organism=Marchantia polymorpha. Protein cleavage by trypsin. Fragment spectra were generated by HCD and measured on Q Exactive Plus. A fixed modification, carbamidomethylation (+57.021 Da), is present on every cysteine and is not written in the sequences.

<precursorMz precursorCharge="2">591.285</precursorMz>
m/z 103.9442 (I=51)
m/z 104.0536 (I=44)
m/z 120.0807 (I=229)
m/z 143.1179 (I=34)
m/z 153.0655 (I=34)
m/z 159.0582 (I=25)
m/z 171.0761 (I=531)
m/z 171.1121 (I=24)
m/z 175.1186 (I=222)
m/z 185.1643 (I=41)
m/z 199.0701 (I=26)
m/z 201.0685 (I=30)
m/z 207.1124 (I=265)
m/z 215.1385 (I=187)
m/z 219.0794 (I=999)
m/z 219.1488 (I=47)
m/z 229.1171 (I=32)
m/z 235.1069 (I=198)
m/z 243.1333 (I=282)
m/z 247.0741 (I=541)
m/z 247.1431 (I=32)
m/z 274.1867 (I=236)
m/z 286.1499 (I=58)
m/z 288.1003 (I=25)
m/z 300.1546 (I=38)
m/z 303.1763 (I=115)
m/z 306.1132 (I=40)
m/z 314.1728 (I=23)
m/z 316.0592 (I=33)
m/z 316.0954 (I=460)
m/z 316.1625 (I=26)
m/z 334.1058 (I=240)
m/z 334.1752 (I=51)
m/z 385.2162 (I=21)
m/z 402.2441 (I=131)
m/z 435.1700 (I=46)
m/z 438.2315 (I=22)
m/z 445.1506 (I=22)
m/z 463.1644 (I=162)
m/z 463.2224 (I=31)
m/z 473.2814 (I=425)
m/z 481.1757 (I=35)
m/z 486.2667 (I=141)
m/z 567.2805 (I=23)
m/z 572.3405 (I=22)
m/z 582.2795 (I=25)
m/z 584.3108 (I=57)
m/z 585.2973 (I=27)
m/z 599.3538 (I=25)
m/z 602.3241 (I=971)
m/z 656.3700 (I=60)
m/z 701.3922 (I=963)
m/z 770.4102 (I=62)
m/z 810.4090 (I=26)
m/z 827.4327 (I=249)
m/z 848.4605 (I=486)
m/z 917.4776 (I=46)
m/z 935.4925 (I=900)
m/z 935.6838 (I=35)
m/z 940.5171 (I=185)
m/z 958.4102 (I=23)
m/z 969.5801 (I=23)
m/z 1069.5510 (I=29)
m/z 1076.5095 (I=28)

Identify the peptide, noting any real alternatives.
DMSFVEAVQR (99%)

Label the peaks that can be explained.
175.1186,y1
303.1763,y2
402.2441,y3
473.2814,y4
602.3241,y5
701.3922,y6
848.4605,y7
935.4925,y8
247.0741,b2
334.1058,b3
481.1757,b4
286.1499,y2-NH3
385.2162,y3-NH3
584.3108,y5-H2O
585.2973,y5-NH3
917.4776,y8-H2O
316.0954,b3-H2O
463.1644,b4-H2O
219.0794,a2
306.1132,a3
582.2795,precursor-H2O(2+)
143.1179,internal AV-CO
171.1121,internal AV
207.1124,internal SF-CO
219.1488,internal FV-CO
229.1171,internal VE
235.1069,internal SF
247.1431,internal FV
300.1546,internal VEA
316.1625,internal SFV-H2O
334.1752,internal SFV
104.0536,M immonium
120.0807,F immonium
Probable co-eluting peptide: IEIGNGLPDVR/2 at m/z 591.83, with b2 243.1333, y2 274.1867, y4 486.2667, y5 599.3538, y6 656.3700, y7 770.4102, y8 827.4327, y9 940.5171